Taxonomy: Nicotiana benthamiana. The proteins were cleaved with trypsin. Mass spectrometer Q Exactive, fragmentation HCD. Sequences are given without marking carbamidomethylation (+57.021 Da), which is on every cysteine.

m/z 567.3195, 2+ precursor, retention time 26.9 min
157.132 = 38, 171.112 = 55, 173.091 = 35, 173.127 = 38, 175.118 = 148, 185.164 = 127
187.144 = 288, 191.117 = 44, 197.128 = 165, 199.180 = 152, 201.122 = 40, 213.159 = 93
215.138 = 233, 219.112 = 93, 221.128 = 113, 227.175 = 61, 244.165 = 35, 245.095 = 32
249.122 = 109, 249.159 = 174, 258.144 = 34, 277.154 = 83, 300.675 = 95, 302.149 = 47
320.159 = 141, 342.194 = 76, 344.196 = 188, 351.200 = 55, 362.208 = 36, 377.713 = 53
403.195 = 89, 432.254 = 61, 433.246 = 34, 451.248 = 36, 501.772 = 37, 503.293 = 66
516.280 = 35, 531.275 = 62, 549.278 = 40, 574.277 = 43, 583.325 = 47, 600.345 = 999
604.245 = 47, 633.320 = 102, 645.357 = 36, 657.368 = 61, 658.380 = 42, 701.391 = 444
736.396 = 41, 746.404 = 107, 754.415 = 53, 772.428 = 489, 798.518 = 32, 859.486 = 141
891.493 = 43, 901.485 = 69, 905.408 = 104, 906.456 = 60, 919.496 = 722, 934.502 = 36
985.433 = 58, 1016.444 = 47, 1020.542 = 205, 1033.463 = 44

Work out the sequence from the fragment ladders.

The 2+ precursor ion, m/z 567.3195, has neutral mass 1132.624 Da.

The y ladder begins at 19.018 (water plus a proton) and is read from the C-terminus:
y1 175.118: +156.100 = R
y ion 432.254: +257.136 = a mass that would fit A + W, or E + K, or R + T
y ion 503.293: +71.039 = A
y ion 600.345: +97.052 = P
y ion 701.391: +101.046 = T
y ion 772.428: +71.037 = A
y ion 919.496: +147.068 = F
y ion 1020.542: +101.046 = T
MH+ - last y ion: 113.09 = L/I

b ions in order from the N-terminus, measured from a proton (1.007):
b2 215.138: +214.131 = a mass that would fit L/I + T
b3 362.208: +147.070 = F
b4 433.246: +71.038 = A

Result: LTFATPA[257.136 Da]R, incomplete where a mass is shown. Leu and Ile weigh the same, so both are written L.

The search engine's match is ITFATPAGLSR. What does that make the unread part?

257.136 Da is GLS, whose residues add up to 257.138.
Total: 1132.624 Da calculated, 1132.624 Da from the precursor.

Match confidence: almost certain, 99%
Peak assignments:
171.11 internal GL
173.09 internal AT
173.13 internal LS-CO
175.12 y1
187.14 a2
191.12 internal FA-CO
197.13 b2-H2O
201.12 internal LS
215.14 b2
219.11 internal FA
221.13 internal TF-CO
249.12 internal TF
258.14 internal GLS
300.68 y6++
302.15 internal TFA-H2O
320.16 internal TFA
342.19 y7-H2O++
344.20 b3-H2O
351.20 y7++
362.21 b3
377.71 y8-H2O++
432.25 y4
433.25 b4
451.25 y9-H2O++
501.77 y10-H2O++
503.29 y5
516.28 b5-H2O
600.35 y6
701.39 y7
754.42 y8-H2O
772.43 y8
901.49 y9-H2O
919.50 y9
1020.54 y10